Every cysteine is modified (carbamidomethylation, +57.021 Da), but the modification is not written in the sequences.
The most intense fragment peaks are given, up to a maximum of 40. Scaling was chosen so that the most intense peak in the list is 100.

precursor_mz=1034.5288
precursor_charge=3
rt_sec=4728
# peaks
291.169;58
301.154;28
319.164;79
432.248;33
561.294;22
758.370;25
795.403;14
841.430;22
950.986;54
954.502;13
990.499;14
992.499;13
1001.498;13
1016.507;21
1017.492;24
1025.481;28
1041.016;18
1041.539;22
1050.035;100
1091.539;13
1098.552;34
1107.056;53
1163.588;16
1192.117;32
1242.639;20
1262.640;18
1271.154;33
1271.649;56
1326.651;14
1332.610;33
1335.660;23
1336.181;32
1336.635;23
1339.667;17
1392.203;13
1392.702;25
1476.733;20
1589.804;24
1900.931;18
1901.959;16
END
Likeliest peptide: (+42.01)-LYLEGTGINPTPVDLHEQQLSLNQHSR, highly likely, 85%
Molecular formula: C135H213N39O45 | Calculated monoisotopic mass: 3100.5578 Da | Precursor mass error: +2.2 ppm | Matched intensity: 82% | Protein: NAD kinase 2, mitochondrial (Nadk2, Q8C5H8) | Position in protein: 212-238 | Protein's organism: Mus musculus | Precursor neutral mass: 3100.565 Da | Residues the ladder does not order: L1-Y2, P12-D14, E17-Q19, S21-R27
Fragment ions: y18^2+ = 1050.035; b2 = 319.164; a2 = 291.169; y23^2+ isotope = 1271.649; y16^2+ = 950.986; y19^2+ = 1107.056; y19-NH3^2+ = 1098.552; b3 = 432.248; y23^2+ = 1271.154; y21^2+ = 1192.117; b2-H2O = 301.154; b7-H2O = 758.370; y25^2+ isotope = 1392.702; y13 = 1589.804; y24^2+ = 1335.660; y18-NH3^2+ = 1041.539; y7 = 841.430; b4 = 561.294; y22^2+ = 1242.639; y12 = 1476.733; y16 = 1900.931; y23-NH3^2+ = 1262.640; y18-H2O^2+ = 1041.016; y11 = 1339.667; y20^2+ = 1163.588; y13^2+ = 795.403; y24-H2O^2+ = 1326.651; y25^2+ = 1392.203; y8 = 954.502; y17^2+ = 1001.498; y17-H2O^2+ = 992.499

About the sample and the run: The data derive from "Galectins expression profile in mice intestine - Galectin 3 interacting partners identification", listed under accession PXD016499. Organism(s): Mus musculus. Conditions of this sample: strain: C57BL/6; material: jejunum enterocytes. Protease used: trypsin. The experiment used HCD for fragmentation.